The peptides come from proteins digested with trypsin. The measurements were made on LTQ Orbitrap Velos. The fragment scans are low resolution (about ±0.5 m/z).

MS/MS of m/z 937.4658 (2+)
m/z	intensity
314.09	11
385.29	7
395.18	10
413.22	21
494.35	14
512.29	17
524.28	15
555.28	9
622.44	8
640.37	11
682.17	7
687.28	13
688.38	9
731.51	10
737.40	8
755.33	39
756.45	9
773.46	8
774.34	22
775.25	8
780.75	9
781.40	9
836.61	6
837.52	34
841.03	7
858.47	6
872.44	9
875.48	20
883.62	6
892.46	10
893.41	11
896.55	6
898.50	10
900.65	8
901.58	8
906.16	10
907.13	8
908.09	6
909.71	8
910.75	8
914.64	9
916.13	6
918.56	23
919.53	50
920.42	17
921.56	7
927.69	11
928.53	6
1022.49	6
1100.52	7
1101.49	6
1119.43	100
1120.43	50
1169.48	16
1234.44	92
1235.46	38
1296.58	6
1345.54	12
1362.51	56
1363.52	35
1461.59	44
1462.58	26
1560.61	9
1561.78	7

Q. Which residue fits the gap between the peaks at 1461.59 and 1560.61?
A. A difference of 99.02 is observed; it matches valine (V), residue mass 99.07.

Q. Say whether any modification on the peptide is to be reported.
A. Modifications to report: none.

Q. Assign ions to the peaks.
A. 524.28 [y4], 687.28 [y5 +Y], 774.34 [y6 +S], 875.48 [y7 +T], 1022.49 [y8 +F], 1119.43 [y9 +P], 1234.44 [y10 +D], 1362.51 [y11 +Q], 1461.59 [y12 +V], 731.51 [y12++], 1560.61 [y13 +V], 780.75 [y13++], 837.52 [y14++ +L], 314.09 [b3 +TVL], 413.22 [b4 +V], 512.29 [b5 +V], 640.37 [b6 +Q], 755.33 [b7 +D], 1100.52 [b10 +PFT], 1345.54 [y11-NH3], 395.18 [b4-H2O], 494.35 [b5-H2O], 622.44 [b6-H2O], 737.40 [b7-H2O], 1169.48 [b11-H2O], 385.29 [a4], 756.45 [b7 13C], 775.25 [y6 13C], 1120.43 [y9 13C], 1235.46 [y10 13C], 1363.52 [y11 13C], 1462.58 [y12 13C], 1561.78 [y13 13C]

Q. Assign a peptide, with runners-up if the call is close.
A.
1. TVLVVQDPFTSYYDAR (confidence 0.99)

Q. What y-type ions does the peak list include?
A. y4, y5, y6, y7, y8, y9, y10, y11, y12, y13 and y14.

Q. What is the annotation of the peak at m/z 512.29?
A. At m/z 512.29 the ion is b5, which denotes the first 5 residues (TVLVV), charge 1+.

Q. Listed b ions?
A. b3, b4, b5, b6, b7 and b10.